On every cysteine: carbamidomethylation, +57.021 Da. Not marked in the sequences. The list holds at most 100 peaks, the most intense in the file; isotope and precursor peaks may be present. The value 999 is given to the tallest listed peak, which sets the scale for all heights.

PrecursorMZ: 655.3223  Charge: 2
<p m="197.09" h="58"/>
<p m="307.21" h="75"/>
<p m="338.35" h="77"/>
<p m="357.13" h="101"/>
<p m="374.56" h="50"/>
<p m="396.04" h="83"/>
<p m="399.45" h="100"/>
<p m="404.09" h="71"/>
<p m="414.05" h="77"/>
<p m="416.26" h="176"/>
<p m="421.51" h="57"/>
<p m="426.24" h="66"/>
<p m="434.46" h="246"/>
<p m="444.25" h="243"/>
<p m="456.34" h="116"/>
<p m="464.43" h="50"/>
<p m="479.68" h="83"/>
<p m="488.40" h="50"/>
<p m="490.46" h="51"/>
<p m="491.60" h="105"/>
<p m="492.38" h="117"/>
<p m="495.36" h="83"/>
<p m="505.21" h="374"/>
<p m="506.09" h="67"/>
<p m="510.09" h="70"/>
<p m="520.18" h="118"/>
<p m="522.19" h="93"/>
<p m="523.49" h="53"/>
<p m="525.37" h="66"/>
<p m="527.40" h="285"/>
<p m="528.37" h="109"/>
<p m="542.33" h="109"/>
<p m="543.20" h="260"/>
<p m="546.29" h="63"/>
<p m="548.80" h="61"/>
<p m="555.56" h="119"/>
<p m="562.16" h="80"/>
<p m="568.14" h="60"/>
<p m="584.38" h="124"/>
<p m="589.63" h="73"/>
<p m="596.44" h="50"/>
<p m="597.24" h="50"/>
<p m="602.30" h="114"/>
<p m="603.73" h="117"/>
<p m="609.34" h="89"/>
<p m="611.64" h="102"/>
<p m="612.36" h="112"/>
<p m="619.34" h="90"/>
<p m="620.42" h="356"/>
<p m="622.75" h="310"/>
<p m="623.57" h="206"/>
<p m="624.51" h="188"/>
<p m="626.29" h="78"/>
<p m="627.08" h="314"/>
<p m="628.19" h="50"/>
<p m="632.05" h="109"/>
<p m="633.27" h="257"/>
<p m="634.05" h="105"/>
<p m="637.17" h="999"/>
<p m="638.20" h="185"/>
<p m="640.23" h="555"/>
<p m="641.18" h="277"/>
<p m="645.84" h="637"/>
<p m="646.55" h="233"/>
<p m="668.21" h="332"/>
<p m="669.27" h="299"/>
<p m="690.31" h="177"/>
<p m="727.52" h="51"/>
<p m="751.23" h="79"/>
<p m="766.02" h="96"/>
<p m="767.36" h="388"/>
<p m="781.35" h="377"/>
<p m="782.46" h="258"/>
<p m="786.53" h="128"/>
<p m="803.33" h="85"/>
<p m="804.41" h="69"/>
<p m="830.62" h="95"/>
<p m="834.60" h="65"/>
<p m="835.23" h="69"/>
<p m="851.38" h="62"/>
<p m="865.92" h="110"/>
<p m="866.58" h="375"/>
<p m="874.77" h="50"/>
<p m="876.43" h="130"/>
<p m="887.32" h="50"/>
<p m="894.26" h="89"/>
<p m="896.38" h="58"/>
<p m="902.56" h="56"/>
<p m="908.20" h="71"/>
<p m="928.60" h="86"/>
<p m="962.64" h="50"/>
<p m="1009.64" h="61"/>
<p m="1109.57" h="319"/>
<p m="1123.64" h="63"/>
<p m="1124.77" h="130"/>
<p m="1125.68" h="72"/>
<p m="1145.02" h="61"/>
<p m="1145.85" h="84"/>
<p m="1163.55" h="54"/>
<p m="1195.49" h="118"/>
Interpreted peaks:
434.46,y3+
620.42,y4+
767.36,y5+
866.58,y6+
1109.57,y8+
555.56,y8++
444.25,b4+
543.20,b5+
690.31,b6+
876.43,b7+
1163.55,b9+
602.30,y4-H2O+
426.24,b4-H2O+
525.37,b5-H2O+
416.26,a4+ or y3-H2O+
645.84,p-H2O++
Match: AEGWVFWTWK
Probability correct: 0.99
Modifications: none
Elemental formula: C67H84N14O14
Share of listed intensity explained: 25%
Backbone bonds with an ion: 6 of 9
Stretches of unproven order: A1-E2, G3-W4, T8-W9

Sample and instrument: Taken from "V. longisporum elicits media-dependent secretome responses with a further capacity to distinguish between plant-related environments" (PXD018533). Derived from Verticillium longisporum. Sample details: strain: Vl43; material: culture supernatant (exoproteome); medium: simulated xylem medium; time: 4 days in test medium after 4 days pre-culture. Peptides were produced with trypsin as the protease. The peptide ions were fragmented by CID; the mass spectrometer was LTQ Orbitrap Velos. Low-resolution MS/MS; allow 0.5 m/z on fragment masses.